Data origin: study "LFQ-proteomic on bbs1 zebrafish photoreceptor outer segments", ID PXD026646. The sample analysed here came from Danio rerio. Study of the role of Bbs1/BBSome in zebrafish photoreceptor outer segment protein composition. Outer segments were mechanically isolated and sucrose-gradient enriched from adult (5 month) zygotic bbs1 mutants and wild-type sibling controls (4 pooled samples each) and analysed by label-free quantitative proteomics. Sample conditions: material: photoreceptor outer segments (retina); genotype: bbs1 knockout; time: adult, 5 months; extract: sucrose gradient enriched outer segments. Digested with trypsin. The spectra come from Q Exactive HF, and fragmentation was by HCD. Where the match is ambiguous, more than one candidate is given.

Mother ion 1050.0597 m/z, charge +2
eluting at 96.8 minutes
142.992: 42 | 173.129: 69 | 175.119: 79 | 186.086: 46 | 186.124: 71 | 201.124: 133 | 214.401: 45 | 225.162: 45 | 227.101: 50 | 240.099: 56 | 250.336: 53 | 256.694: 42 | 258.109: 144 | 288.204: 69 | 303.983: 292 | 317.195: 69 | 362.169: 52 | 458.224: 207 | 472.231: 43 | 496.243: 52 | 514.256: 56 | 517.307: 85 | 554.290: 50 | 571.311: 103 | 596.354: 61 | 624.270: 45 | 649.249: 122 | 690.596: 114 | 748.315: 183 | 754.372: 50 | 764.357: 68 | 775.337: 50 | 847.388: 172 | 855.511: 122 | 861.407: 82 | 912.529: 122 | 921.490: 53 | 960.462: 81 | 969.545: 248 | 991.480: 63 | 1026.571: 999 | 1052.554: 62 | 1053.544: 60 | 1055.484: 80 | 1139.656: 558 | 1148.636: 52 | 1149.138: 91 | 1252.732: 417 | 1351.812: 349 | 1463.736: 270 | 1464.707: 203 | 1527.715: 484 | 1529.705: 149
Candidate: FADEADVVIIGGGPAGLSAAIR - 99%
PTMs: none
Elemental formula: C93H151N25O30
Monoisotopic mass: 2098.1059 Da
Precursor mass error: -0.5 ppm
Backbone bonds with an ion: 11 of 21
From protein: Electron transfer flavoprotein-ubiquinone oxidoreductase (etfdh, Q66I16)
Location: 65-86
Observed mass: 2098.105 Da
Assigned peaks: 175.119 is y1, 288.204 is y2, 517.307 is y5, 649.249 is b6, 748.315 is b7, 847.388 is b8, 855.511 is y9, 912.529 is y10, 960.462 is b9, 969.545 is y11, 1026.571 is y12, 1139.656 is y13, 1252.732 is y14, 1351.812 is y15
Apparently also in the isolation window: TVEQIPEFVSFEM(+15.99)IDAAR/2 at m/z 1049.51, with 201.124 is b2, 317.195 is y3, 458.224 is b4, 571.311 is b5, 1055.484 is y9, 1527.715 is y13